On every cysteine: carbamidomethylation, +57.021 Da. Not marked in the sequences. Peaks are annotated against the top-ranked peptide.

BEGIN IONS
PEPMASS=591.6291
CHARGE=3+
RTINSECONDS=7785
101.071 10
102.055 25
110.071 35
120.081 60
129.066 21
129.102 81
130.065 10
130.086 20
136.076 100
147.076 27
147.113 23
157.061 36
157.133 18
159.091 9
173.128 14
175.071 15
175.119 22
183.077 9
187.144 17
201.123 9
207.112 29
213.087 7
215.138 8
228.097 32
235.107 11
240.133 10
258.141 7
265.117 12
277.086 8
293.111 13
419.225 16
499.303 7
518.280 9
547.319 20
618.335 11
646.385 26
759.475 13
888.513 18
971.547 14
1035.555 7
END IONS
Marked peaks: 136.076 immonium Y | 129.102 y1-18 | 157.061 b2-18 | 228.097 b3-18 | 207.112 int. AY-28 | 147.076 a2 | 646.385 y6 | 102.055 immonium E | 147.113 y1 | 130.086 y1-17 | 547.319 y5 | 888.513 y8 | 419.225 y4 | 175.071 b2 | 971.547 y9-64 | 759.475 y7 | 293.111 int. YE | 265.117 int. YE-28 | 235.107 int. AY | 618.335 y11^2 | 518.280 y9^2 | 201.123 y2-17 | 277.086 int. M(ox)E | 1035.555 y9
Peptide: SSAYESLM(ox)EIVKNSAK [almost certain, 99%]
Modified residues: oxidation on M8; Molecular formula: C75H125N19O28S; Error: -0.4 ppm; Species: Homo sapiens; Stretches of unproven order: A3-E5, S6-L7, N13-A15

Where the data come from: Taxonomy: Homo sapiens. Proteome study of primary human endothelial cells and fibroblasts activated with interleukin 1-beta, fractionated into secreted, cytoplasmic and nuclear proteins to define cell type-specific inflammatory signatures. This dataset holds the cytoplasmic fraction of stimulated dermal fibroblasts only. Sample details: material: primary fibroblasts; treatment: interleukin 1-beta; extract: cytoplasmic fraction; method: Q Exactive, data-dependent, label-free. Proteolysis: trypsin. MS/MS fragmentation: HCD.